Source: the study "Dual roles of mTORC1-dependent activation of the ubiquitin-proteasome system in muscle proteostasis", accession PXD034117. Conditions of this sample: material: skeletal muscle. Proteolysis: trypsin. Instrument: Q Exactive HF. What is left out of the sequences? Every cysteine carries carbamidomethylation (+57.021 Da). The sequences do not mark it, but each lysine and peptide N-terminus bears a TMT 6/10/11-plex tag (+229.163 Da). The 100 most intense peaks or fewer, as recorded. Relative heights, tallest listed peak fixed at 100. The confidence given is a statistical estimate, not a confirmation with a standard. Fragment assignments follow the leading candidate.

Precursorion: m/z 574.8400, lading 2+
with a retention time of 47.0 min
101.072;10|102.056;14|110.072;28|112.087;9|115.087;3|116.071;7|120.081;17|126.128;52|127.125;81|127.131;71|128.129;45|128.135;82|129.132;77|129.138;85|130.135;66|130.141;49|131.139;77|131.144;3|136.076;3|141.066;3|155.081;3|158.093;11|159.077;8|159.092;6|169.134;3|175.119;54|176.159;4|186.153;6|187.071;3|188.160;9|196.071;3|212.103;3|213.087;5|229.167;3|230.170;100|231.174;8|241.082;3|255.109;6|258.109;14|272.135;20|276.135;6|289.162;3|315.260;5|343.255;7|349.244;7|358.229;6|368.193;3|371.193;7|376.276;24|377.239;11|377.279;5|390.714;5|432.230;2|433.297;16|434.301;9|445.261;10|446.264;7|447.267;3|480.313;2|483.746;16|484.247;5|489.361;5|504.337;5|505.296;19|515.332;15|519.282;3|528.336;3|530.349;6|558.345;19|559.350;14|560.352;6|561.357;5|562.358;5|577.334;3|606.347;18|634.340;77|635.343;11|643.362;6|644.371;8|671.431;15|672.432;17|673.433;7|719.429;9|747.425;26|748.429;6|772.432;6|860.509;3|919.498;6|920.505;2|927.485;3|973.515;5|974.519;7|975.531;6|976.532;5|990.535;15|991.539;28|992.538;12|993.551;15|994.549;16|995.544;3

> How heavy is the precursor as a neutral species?
1147.665 Da, i.e. (m/z − 1.00728) × 2.

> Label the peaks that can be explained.
y1 +R 175.119
y2 +N 289.162
y4 +II 515.332
y5 +E 644.371
y6 +Q 772.432
b1 +F 377.239
b2 +Q 505.296
b3 +E 634.340
b4 +I 747.425
b5 +I 860.509
y1-NH3 158.093
y2-NH3 272.135
a1 349.244
a3 606.347
a4 719.429
int(QEI) 371.193
imm Q 101.072
imm E 102.056
imm R-NH3 112.087
imm F 120.081
whole tag 230.170
reporter 126.128
reporter 127.125
reporter 127.131
reporter 128.129
reporter 128.135
reporter 129.132
reporter 129.138
reporter 130.135
reporter 130.141
reporter 131.139
reporter 131.144
whole tag iso1 231.174
b3 iso1 635.343
b4 iso1 748.429

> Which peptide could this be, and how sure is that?
FQEIINR
Estimated confidence: 99%

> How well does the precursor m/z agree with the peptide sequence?
Taking 574.8349 as the calculated m/z, the error equals +8.9 ppm.